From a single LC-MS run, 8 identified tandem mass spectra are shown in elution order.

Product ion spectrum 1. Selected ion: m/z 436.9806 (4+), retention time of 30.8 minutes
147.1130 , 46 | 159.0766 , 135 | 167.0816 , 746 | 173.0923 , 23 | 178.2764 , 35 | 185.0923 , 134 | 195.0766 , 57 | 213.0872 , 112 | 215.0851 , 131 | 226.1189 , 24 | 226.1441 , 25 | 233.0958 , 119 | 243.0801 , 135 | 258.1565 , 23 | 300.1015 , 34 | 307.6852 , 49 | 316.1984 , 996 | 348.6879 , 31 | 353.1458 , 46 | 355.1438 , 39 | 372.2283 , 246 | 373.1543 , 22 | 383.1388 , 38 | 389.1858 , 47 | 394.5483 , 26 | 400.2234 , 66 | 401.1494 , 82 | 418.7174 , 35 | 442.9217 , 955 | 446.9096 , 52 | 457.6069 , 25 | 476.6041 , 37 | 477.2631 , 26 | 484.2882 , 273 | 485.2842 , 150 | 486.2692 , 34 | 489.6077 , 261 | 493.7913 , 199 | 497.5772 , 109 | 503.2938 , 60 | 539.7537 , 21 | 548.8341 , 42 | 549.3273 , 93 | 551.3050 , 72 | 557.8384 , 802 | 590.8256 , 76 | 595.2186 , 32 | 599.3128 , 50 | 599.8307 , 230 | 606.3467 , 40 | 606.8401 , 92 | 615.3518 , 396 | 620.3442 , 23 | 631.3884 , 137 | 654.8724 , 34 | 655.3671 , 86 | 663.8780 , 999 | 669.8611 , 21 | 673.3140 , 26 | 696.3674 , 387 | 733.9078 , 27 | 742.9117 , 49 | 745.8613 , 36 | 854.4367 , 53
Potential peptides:
  EMGTPDVRIDTRLNK	0.99
Formula: C72H125N23O25S
Precursor mass error: -0.3 ppm
Peaks accounted for: 147.1130 y1; 159.0766 int(GT); 185.0923 int(PD-28); 213.0872 int(PD); 233.0958 a2; 243.0801 b2-18; 258.1565 int(TR); 300.1015 b3-18; 307.6852 y5-17(2+); 316.1984 y5(2+); 372.2283 y9(3+); 401.1494 b4-18; 442.9217 y11(3+); 476.6041 y12(3+); 484.2882 int(DVRI); 485.2842 int(TRLN); 486.2692 int(RIDT); 548.8341 y9-18(2+); 549.3273 y9-17(2+); 557.8384 y9(2+); 606.3467 y10-18(2+); 606.8401 y10-17(2+); 615.3518 y10(2+); 631.3884 y5; 654.8724 y11-18(2+); 655.3671 y11-17(2+); 663.8780 y11(2+); 696.3674 int(PDVRID); 733.9078 y13-18(2+); 742.9117 y13(2+)

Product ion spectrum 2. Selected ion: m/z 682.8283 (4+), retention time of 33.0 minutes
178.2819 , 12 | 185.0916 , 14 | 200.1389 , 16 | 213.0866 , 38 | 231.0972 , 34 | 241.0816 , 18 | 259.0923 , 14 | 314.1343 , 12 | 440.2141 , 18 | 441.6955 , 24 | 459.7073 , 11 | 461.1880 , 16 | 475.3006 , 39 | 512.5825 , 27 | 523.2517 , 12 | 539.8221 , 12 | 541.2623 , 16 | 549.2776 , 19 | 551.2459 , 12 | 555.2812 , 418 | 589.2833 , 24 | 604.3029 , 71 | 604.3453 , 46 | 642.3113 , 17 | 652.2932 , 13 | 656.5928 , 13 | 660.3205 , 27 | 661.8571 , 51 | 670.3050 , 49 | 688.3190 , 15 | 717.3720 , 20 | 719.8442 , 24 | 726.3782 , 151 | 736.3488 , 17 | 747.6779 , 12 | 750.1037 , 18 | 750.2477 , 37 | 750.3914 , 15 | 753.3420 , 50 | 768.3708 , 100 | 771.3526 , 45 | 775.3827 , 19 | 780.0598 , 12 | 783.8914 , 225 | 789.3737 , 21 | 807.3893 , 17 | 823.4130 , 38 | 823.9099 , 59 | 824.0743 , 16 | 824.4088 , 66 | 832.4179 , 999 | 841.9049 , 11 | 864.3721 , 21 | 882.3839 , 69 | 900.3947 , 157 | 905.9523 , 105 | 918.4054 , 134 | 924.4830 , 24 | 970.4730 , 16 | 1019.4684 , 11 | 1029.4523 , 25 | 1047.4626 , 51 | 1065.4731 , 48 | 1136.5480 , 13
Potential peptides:
  EEAKTETEFPDEDEETRLYRLK	0.99
Formula: C117H182N30O45
Precursor mass error: -1.3 ppm
Peaks accounted for: 185.0916 int(PD-28); 200.1389 y3-17(2+); 213.0866 int(PD); 231.0972 a2; 241.0816 b2-18; 259.0923 b2; 440.2141 b4-18; 459.7073 b8(2+); 461.1880 int(TETE); 475.3006 y7(2+); 539.8221 y8(2+); 541.2623 b5-18; 555.2812 y13(3+); 604.3029 y14(3+); 604.3453 y9(2+); 660.3205 a6; 661.8571 y10(2+); 670.3050 b6-18; 688.3190 b6; 717.3720 y11-18(2+); 726.3782 y11(2+); 771.3526 b7-18; 775.3827 y12-17(2+); 783.8914 y12(2+); 823.4130 y13-18(2+); 823.9099 y13-17(2+); 824.0743 y20(3+); 824.4088 y13-17(2+) M+1; 832.4179 y13(2+); 900.3947 b8-18; 905.9523 y14(2+); 918.4054 b8; 970.4730 y15(2+); 1047.4626 b9-18; 1065.4731 b9

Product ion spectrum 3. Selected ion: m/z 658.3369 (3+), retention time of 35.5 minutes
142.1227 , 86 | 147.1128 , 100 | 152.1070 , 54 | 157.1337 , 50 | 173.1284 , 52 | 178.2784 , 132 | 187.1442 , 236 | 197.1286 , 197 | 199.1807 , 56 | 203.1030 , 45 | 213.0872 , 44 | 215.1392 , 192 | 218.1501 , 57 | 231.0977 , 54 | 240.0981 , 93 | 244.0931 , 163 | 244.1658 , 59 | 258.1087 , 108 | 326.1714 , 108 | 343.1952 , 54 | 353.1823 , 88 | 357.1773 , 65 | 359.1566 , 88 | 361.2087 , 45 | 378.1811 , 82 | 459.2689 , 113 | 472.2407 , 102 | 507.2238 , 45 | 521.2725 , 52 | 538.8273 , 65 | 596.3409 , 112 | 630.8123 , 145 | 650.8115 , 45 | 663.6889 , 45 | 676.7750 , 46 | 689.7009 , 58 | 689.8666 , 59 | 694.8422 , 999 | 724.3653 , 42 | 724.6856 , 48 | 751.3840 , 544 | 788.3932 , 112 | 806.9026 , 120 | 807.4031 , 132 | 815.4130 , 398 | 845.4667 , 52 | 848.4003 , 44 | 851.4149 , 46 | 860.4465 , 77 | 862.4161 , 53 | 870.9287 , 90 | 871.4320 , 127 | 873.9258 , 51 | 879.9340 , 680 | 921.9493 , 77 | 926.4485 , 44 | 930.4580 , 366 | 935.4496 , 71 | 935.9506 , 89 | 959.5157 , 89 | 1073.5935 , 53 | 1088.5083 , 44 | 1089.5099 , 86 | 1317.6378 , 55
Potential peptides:
  LTEQLAGPLRQMQEC(cam)AK	0.99
Formula: C82H141N25O27S2
Precursor mass error: +0.9 ppm
Peaks accounted for: 147.1128 y1; 187.1442 a2; 197.1286 b2-18; 203.1030 int(TE-28); 213.0872 int(TE-18); 215.1392 b2; 218.1501 y2; 231.0977 int(TE); 240.0981 int(EQ-18); 258.1087 int(EQ); 326.1714 b3-18; 359.1566 int(TEQ); 378.1811 y3; 472.2407 b4; 507.2238 y4; 630.8123 y10(2+); 650.8115 y11-17(2+); 694.8422 y12(2+); 751.3840 y13(2+); 806.9026 y14-17(2+); 807.4031 y14-17(2+) M+1; 815.4130 y14(2+); 870.9287 y15-18(2+); 871.4320 y15-18(2+) M+1; 879.9340 y15(2+); 921.9493 y16-17(2+); 930.4580 y16(2+); 1317.6378 y11

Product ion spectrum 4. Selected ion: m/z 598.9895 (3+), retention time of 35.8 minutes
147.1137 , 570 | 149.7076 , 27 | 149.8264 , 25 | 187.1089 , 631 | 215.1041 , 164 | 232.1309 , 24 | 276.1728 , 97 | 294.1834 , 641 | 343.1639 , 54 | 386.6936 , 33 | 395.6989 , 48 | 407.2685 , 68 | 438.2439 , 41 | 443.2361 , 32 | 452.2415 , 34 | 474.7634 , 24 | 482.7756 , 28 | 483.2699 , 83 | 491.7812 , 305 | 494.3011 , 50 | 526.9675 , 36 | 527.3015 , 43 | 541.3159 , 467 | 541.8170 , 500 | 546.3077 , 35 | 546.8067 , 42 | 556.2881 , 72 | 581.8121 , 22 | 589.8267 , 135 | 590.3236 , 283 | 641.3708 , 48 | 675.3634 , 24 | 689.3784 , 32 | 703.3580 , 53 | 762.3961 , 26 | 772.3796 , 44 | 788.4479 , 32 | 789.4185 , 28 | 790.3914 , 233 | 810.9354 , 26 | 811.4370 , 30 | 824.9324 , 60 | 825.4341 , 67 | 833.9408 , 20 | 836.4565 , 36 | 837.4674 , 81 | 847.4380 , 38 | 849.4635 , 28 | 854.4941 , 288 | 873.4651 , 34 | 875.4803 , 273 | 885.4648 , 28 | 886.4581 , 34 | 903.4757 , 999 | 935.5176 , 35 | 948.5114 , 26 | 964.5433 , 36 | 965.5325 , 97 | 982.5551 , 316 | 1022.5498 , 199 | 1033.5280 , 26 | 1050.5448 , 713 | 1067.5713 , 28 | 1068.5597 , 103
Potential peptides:
  SEVRDLFVAERQFAK	0.85
Formula: C80H127N23O24
Precursor mass error: +2.4 ppm
Peaks accounted for: 147.1137 y1; 526.9675 y13(3+); 527.3015 y13(3+) M+1; 789.4185 b13(2+); 824.9324 b14(2+); 825.4341 b14(2+) M+1; 847.4380 b7; 849.4635 y7

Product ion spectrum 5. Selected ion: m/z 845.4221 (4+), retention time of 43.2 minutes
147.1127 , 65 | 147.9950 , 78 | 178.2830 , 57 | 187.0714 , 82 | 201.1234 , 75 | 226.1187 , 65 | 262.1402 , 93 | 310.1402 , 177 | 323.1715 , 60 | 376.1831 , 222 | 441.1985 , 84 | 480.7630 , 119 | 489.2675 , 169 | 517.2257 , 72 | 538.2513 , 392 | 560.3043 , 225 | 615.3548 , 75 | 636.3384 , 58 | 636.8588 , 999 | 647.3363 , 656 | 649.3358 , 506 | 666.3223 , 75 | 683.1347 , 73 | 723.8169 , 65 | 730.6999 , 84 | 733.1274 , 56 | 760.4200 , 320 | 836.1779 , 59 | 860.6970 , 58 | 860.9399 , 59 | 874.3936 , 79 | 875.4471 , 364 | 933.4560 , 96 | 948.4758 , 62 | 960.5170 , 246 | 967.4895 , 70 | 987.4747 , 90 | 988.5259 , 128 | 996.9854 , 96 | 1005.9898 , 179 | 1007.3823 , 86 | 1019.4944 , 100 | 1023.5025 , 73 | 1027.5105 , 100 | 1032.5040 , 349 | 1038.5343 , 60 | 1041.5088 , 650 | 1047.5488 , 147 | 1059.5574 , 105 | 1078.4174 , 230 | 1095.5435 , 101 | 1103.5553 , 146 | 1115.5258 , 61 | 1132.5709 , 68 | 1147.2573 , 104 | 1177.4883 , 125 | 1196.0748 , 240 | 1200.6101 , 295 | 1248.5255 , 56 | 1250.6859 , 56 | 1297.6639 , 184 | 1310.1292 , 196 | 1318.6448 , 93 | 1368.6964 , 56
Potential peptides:
  ADSSGVGKGDLQSTLLEGHGTAPPDLDLSAINDK	0.99
Formula: C142H232N40O55
Precursor mass error: +0.2 ppm
Peaks accounted for: 147.1127 y1; 187.0714 b2; 201.1234 int(LS); 262.1402 y2; 310.1402 int(PPD); 376.1831 y3; 441.1985 int(PDLD); 489.2675 y4; 517.2257 b6; 538.2513 int(PPDLD); 560.3043 y5; 647.3363 y6; 649.3358 y12(2+); 760.4200 y7; 874.3936 b10; 875.4471 y8; 987.4747 b11; 988.5259 y9; 996.9854 b21-18(2+); 1005.9898 b21(2+); 1032.5040 b22-18(2+); 1038.5343 y20(2+); 1041.5088 b22(2+); 1103.5553 y10; 1115.5258 b12; 1132.5709 y22(2+); 1196.0748 b25(2+); 1200.6101 y11; 1297.6639 y12; 1310.1292 b27(2+); 1368.6964 y13

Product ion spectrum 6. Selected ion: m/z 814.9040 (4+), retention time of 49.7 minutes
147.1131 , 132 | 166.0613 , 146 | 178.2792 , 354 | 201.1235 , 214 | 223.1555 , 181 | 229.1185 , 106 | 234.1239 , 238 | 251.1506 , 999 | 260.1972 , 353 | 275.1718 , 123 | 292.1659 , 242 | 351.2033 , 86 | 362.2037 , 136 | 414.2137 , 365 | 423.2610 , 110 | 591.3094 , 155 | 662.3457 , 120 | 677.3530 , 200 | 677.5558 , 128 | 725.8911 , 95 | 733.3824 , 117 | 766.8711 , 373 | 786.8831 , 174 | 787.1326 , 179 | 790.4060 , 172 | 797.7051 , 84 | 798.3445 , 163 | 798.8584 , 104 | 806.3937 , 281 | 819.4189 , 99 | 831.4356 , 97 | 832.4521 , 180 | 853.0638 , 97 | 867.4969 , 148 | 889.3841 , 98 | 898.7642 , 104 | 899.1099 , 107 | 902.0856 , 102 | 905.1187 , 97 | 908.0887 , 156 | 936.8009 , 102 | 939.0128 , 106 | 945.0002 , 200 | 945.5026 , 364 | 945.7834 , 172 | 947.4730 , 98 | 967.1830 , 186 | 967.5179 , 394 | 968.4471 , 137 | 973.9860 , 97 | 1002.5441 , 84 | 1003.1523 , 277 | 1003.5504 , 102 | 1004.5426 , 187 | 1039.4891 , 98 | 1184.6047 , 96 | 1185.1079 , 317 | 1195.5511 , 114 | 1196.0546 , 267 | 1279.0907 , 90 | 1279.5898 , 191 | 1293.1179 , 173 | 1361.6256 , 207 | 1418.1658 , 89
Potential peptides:
  LHYMQESPGTSHPMLRFDYVPSFLYKI	0.90
Formula: C152H222N36O40S2
Precursor mass error: -0.5 ppm
Peaks accounted for: 223.1555 a2; 251.1506 b2; 260.1972 y2; 414.2137 b3; 423.2610 y3; 798.8584 b14(2+); 867.4969 y7; 889.3841 b7; 945.0002 y15(2+); 945.5026 y15(2+) M+1; 1004.5426 y16-18(2+); 1184.6047 y20(2+); 1195.5511 b20(2+); 1196.0546 b20(2+) M+1; 1279.0907 b22-17(2+); 1279.5898 b22-17(2+) M+1

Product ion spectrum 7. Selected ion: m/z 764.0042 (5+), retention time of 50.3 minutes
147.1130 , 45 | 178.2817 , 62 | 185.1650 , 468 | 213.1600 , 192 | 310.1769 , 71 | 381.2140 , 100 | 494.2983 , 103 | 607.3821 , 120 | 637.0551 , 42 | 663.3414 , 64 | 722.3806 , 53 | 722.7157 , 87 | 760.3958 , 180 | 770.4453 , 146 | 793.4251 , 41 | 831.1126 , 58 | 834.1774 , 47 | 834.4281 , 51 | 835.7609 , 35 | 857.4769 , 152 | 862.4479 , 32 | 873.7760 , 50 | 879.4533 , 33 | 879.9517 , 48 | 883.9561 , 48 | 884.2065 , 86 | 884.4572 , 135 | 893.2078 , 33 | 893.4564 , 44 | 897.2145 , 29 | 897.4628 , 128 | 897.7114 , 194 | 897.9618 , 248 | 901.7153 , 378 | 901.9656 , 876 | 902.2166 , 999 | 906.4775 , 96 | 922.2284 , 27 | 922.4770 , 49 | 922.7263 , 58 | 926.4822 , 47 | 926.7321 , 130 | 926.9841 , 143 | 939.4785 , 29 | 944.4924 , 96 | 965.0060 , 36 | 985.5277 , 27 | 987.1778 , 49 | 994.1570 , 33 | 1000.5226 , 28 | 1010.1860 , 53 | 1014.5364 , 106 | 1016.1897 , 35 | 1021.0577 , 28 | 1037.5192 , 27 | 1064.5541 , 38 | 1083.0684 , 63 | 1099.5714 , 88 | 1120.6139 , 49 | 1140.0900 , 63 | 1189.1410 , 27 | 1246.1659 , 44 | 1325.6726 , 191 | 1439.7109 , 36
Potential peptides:
  LVASLWGAERC(cam)LRVLESVTVHNPENQSYLIAYK	0.90
Formula: C171H271N47O50S
Precursor mass error: +0.5 ppm
Peaks accounted for: 147.1130 y1; 185.1650 a2; 213.1600 b2; 310.1769 y2; 381.2140 y3; 494.2983 y4; 607.3821 y5; 663.3414 y11(2+); 760.3958 prec-18(5+); 770.4453 y6; 831.1126 b22(3+); 857.4769 y7; 879.9517 y15-18(2+); 906.4775 b24(3+); 944.4924 b25(3+); 985.5277 y8; 987.1778 b26(3+); 1016.1897 b27(3+); 1037.5192 y18-18(2+); 1099.5714 y9; 1120.6139 b20(2+); 1189.1410 b21(2+); 1246.1659 b22(2+); 1325.6726 y11; 1439.7109 y12

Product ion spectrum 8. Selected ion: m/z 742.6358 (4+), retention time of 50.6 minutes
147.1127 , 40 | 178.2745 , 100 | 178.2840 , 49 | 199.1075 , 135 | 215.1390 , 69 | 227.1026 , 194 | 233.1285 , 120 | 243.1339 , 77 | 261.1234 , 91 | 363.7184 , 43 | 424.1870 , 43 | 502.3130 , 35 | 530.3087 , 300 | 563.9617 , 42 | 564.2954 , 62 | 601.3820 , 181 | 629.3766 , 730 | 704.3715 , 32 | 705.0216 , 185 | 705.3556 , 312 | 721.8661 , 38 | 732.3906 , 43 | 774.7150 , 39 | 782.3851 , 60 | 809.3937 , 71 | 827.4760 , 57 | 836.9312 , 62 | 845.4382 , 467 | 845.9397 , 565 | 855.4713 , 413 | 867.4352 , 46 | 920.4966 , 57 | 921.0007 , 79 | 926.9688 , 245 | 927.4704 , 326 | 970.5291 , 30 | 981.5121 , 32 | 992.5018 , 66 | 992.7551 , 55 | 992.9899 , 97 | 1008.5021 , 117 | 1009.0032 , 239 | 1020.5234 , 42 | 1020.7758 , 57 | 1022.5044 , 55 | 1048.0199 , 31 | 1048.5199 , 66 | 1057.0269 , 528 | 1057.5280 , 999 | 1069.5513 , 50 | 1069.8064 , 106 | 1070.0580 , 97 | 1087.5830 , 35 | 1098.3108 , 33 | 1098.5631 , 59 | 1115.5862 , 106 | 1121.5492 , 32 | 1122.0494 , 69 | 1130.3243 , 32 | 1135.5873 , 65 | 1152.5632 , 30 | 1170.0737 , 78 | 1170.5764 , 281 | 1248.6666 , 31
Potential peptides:
  RLPYVPEPYYPESGWDRLRELFGK	0.90
Formula: C140H203N35O37
Precursor mass error: +2.1 ppm
Peaks accounted for: 147.1127 y1; 199.1075 int(PE-28); 215.1390 int(EL-28); 227.1026 int(PE); 233.1285 int(PY-28); 243.1339 int(EL); 261.1234 int(PY); 363.7184 b6(2+); 424.1870 int(PYY); 502.3130 a4; 530.3087 b4; 563.9617 y14(3+); 564.2954 y14(3+) M+1; 601.3820 a5; 629.3766 b5; 705.0216 y17(3+); 705.3556 y17(3+) M+1; 732.3906 y12(2+); 827.4760 a7; 836.9312 y14-17(2+); 845.4382 y14(2+); 845.9397 y14(2+) M+1; 855.4713 b7; 926.9688 y15(2+); 927.4704 y15(2+) M+1; 1008.5021 y16(2+); 1009.0032 y16(2+) M+1; 1048.0199 y17-18(2+); 1048.5199 y17-17(2+); 1057.0269 y17(2+); 1057.5280 y17(2+) M+1; 1098.5631 b9-17; 1115.5862 b9; 1121.5492 y18(2+); 1122.0494 y18(2+) M+1; 1170.0737 y19(2+)

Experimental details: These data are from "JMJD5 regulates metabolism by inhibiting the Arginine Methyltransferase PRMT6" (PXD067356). The study covers Homo sapiens and Mus musculus. Sample details: genotype: JMJD5 catalytically dead mutant. Proteolytic enzyme: trypsin. Spectra were recorded on Orbitrap Fusion Lumos using HCD fragmentation.